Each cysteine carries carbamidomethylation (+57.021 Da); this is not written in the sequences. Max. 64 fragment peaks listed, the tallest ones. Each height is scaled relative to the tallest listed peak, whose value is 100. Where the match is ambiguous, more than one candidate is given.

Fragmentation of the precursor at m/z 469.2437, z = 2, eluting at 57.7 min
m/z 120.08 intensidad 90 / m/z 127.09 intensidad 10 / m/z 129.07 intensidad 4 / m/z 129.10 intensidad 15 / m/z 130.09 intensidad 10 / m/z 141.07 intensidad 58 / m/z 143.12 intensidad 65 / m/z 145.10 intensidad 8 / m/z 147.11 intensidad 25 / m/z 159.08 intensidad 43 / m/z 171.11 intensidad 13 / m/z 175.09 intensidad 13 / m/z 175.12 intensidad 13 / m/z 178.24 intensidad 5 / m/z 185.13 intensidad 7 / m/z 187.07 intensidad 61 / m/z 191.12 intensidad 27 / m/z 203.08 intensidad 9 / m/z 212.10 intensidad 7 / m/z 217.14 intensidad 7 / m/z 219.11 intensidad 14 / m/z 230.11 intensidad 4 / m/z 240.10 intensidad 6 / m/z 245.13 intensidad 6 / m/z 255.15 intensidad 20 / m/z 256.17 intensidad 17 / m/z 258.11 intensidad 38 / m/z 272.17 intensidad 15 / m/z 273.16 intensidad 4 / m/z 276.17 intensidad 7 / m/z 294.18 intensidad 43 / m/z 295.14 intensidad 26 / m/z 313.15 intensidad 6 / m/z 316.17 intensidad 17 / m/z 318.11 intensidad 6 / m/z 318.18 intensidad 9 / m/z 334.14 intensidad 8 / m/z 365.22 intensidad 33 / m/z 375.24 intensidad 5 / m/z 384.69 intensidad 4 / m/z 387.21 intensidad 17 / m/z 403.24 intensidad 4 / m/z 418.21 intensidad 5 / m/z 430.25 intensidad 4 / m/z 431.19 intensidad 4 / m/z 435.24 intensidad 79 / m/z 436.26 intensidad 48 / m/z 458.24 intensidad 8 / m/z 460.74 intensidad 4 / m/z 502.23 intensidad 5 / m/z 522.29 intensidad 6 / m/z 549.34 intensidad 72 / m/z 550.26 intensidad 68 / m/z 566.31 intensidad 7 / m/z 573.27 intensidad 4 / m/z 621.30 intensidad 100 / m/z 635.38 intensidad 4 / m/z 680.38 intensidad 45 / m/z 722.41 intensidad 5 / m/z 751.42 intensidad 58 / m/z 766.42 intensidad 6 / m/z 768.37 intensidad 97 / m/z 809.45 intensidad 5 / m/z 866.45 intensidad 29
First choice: ADAMLAAFK (0.99)
Elemental formula: C42H68N10O12S
Theoretical neutral mass: 936.4739 Da
Error: -1.1 ppm
Intensity explained: 53%
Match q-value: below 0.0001
Stretches of unproven order: none
Assigned peaks: 147.11 = y1; 294.18 = y2; 365.22 = y3; 436.26 = y4; 549.34 = y5; 680.38 = y6; 751.42 = y7; 866.45 = y8; 187.07 = b2; 258.11 = b3; 502.23 = b5; 573.27 = b6; 129.10 = y1-H2O; 130.09 = y1-NH3; 276.17 = y2-H2O; 240.10 = b3-H2O; 159.08 = a2; 230.11 = a3; 175.09 = AM-CO internal; 185.13 = LA internal; 191.12 = AF-CO internal; 203.08 = AM internal; 217.14 = ML-CO internal; 219.11 = AF internal; 245.13 = ML internal; 256.17 = LAA internal; 316.17 = AML internal; 318.11 = DAM internal; 387.21 = AMLA internal; 403.24 = LAAF internal; 120.08 = F immonium
Probably co-isolated: GLFADYPR [z=2] - 171.11 = b2; 175.12 = y1; 272.17 = y2; 318.18 = b3; 435.24 = y3; 550.26 = y4; 621.30 = y5; 768.37 = y6

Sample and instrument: The specimen is from Moorella thermoacetica ATCC 39073. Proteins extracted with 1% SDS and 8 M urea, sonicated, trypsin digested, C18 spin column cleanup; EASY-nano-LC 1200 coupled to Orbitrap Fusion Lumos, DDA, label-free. Proteins were proteolysed with trypsin. The mass spectrometer used was Orbitrap Fusion Lumos, with HCD as the fragmentation method.